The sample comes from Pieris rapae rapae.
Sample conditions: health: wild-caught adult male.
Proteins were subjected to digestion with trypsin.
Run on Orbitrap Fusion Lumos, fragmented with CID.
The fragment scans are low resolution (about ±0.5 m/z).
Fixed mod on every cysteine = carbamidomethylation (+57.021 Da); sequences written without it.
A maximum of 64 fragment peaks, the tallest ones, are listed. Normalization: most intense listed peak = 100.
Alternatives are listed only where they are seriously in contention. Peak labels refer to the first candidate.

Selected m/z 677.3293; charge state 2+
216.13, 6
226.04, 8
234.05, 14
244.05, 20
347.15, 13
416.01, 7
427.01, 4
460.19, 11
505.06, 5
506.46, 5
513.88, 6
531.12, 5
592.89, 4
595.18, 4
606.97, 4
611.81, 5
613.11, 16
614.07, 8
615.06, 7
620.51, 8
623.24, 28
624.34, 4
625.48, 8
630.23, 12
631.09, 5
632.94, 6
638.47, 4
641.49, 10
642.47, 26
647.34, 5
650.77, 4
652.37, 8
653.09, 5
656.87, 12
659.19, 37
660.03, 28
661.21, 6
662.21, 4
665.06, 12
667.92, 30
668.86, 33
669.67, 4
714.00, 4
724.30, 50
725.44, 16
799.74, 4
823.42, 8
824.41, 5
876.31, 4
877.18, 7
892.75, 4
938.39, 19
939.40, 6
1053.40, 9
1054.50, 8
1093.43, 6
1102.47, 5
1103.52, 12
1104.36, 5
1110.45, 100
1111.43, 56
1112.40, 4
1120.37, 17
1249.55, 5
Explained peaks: b2-H2O (226.04) | y2 (234.05) | b2 (244.05) | y3 (347.15) | b4 (416.01) | y4 (460.19) | b5-NH3 (513.88) | b5 (531.12) | b6-NH3 (613.11) | b6-NH3 isotope (614.07) | y11²⁺ (620.51) | y5 (623.24) | y5 isotope (624.34) | b6 (630.23) | b6 isotope (631.09) | precursor-H2O²⁺ (667.92) | y6 (724.30) | y6 isotope (725.44) | y7 (823.42) | y7 isotope (824.41) | b8-H2O (876.31) | b8-NH3 (877.18) | y8 (938.39) | y8 isotope (939.40) | y9 (1053.40) | y9 isotope (1054.50) | y10-NH3 (1093.43) | b10-H2O (1102.47) | y10 (1110.45) | y10 isotope (1111.43) | b10 (1120.37)
Match: NEGDDVTYLLSK
Estimated confidence: 99%
Close rivals: none
Mods: none | Formula: C58H92N14O23 | Theoretical neutral mass: 1352.6460 Da | Precursor mass error: -1.4 ppm | Explained intensity: 64% | Bond coverage: 10 of 11 | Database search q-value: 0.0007 | Measured neutral mass: 1352.644 Da